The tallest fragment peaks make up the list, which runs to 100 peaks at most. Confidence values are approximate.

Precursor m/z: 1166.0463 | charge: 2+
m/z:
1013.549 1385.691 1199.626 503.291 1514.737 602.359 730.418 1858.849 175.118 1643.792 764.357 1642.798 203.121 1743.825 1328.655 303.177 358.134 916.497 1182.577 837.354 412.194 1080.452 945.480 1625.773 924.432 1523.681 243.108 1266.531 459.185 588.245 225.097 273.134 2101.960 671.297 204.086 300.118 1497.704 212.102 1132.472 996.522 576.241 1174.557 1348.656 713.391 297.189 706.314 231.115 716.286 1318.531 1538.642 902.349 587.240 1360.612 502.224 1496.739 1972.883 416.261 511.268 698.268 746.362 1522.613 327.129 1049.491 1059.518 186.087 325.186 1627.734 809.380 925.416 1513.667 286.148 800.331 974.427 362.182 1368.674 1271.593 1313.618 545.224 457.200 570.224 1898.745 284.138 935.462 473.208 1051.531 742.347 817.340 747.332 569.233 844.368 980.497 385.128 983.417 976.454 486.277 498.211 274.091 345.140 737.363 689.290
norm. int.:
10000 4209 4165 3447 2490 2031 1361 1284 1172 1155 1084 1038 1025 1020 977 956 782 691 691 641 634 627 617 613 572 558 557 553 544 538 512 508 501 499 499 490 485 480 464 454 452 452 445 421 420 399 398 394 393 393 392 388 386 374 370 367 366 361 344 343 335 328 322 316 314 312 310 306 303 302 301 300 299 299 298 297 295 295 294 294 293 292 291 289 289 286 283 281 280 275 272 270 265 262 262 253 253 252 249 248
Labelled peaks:
175.118 → y1
186.087 → int(GQ)
203.121 → a2
231.115 → b2
243.108 → int(GGQ)
284.138 → int(WP)
286.148 → y2-NH3
303.177 → y2
327.129 → int(QDT-H2O)
345.140 → int(QDT)
358.134 → int(GGQD)
412.194 → int(PWQ)
416.261 → y3
503.291 → y4
511.268 → int(PWQV)
588.245 → b6
602.359 → y5
689.290 → b7
713.391 → y6-NH3
730.418 → y6
817.340 → b8
916.497 → y7
996.522 → y8-NH3
1013.549 → y8
1199.626 → y9
1318.531 → b12
1368.674 → y11-NH3
1385.691 → y11
1497.704 → y12-NH3
1514.737 → y12
1625.773 → y13-NH3
1642.798 → y13
1643.792 → y13 13C
1743.825 → y14
1858.849 → y15
Putative peptide: MVGGQDTQEGEWPWQVSIQR (prob. 99%)
Mods: none; Formula: C101H151N29O33S; Mass error: +1.3 ppm; Backbone bonds with an ion: 15 of 19; From protein: Serine protease 27 (PRSS27, Q9BQR3); Organism: Homo sapiens; Stretches of unproven order: M1-V2, G3-Q5, G10-E11

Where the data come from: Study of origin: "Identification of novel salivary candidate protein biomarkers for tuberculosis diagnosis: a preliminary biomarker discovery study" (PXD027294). Sample species: Homo sapiens. Conditions of this sample: material: saliva. The enzyme used for digestion was trypsin. Data were collected with HCD fragmentation on Q Exactive.